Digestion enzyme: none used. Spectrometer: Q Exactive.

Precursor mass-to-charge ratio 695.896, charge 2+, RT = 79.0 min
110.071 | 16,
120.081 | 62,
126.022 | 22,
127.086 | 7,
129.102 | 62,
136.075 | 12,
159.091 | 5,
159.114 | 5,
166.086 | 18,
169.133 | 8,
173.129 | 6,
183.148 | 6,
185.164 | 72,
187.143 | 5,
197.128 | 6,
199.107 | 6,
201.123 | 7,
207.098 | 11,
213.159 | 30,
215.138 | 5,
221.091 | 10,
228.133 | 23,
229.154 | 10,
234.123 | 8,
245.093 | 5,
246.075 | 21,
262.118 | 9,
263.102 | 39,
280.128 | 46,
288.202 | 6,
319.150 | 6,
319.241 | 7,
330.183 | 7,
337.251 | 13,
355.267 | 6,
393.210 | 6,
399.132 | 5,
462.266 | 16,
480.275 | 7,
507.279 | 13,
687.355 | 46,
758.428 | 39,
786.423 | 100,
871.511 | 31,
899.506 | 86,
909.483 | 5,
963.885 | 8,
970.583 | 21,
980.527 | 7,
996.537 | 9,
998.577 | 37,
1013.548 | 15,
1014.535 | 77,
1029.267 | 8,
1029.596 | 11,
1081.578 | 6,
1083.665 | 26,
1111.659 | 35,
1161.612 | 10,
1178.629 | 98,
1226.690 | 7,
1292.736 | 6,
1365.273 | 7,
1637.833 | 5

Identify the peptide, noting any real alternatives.
VLPTARNFVINF (confidence 99%)

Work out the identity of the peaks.
* 120.081 = F immonium
* 166.086 = y1
* 185.164 = a2
* 199.107 = internal PT
* 213.159 = b2
* 228.133 = internal IN
* 262.118 = y2-H2O
* 263.102 = y2-NH3
* 280.128 = y2
* 393.210 = y3
* 687.355 = internal PTARNF
* 871.511 = a8
* 899.506 = b8
* 909.483 = y7
* 970.583 = a9
* 980.527 = y8
* 998.577 = b9
* 1081.578 = y9
* 1083.665 = a10
* 1111.659 = b10
* 1161.612 = y10-NH3
* 1178.629 = y10

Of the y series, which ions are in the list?
y1, y2, y3, y7, y8, y9 and y10.

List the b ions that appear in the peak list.
b2, b8, b9 and b10.